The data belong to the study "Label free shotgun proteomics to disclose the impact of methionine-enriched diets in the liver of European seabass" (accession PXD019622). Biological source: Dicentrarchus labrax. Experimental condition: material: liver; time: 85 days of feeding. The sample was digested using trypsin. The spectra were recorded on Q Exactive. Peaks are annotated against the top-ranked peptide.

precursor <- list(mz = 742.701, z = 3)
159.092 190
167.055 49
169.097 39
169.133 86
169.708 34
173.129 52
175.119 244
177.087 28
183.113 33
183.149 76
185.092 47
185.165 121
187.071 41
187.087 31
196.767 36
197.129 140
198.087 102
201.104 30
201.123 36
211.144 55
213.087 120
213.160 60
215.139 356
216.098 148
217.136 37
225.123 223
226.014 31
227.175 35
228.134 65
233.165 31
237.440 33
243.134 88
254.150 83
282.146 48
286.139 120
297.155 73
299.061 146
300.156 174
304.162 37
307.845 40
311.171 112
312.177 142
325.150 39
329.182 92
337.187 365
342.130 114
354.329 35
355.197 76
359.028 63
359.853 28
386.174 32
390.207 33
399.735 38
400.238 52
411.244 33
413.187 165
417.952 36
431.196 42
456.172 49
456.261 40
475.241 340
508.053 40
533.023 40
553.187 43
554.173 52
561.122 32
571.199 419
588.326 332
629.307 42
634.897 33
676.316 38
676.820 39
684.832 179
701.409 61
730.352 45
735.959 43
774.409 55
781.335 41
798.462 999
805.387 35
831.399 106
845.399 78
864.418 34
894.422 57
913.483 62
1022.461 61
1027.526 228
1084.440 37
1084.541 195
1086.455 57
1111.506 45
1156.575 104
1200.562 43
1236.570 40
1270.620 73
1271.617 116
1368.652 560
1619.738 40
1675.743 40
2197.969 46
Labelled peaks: y1 (175.119) | y2 (312.177) | y3 (475.241) | y4 (588.326) | y5 (701.409) | y6 (798.462) | y6(2+) (399.735) | y7 (913.483) | y8 (1027.526) | y9 (1156.575) | y11 (1368.652) | y11(2+) (684.832) | b2 (243.134) | b3 (300.156) | b4 (431.196) | y11-17(2+) (676.316) | b2-18 (225.123) | b3-18 (282.146) | b4-18 (413.187) | a2 (215.139) | int(VP-28) (169.133) | int(TV-28) (173.129) | int(TV-18) (183.113) | int(PI-28) (183.149) | int(PD-28) (185.092) | int(VP) (197.129) | int(NT-18) (198.087) | int(TV) (201.123) | int(PI) (211.144) | int(PD) (213.087) | int(NT) (216.098) | int(II) (227.175) | int(LN) (228.134) | int(LNT-18) (311.171) | int(LNT) (329.182) | int(PDE) (342.130) | int(PDEN) (456.172) | int(PDEND) (571.199) | y11-17(2+) iso1 (676.820)
Rank 1: ELGMLNTVPDENDPIIYHR
Match confidence: 99%
Runners-up: none found
Chemical formula: C97H152N26O32S
Calculated mass: 2225.0787 Da
Cleavages seen: 13 of 18
From protein: Transmembrane protein 266 (tmem266, A0A8C4GTI0)
Protein's organism: Dicentrarchus labrax
Order taken from the database: E1-L2, L5-V8, P9-D10